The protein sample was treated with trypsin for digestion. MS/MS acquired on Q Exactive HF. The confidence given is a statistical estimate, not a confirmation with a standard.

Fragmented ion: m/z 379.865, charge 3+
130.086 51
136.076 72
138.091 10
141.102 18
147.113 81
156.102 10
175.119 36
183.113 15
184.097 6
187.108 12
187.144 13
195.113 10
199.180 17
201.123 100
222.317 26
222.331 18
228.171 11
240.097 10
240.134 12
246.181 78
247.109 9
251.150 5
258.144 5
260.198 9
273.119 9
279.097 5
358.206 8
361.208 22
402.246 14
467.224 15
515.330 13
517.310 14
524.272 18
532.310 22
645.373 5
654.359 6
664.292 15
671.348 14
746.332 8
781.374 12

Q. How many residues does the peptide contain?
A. 9 residues long.

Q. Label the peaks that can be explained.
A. 147.11: y1+, 246.18: y2+, 361.21: y3+, 524.27: y4+, 781.37: y6+, 130.09: y1-NH3+, 228.17: y2-H2O+, 201.12: a2+, 240.13: int(KE-H2O), 258.14: int(KE), 279.10: int(YD), 136.08: Imm-Y

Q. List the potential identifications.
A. DLKEQYDVK (near certain, 99%)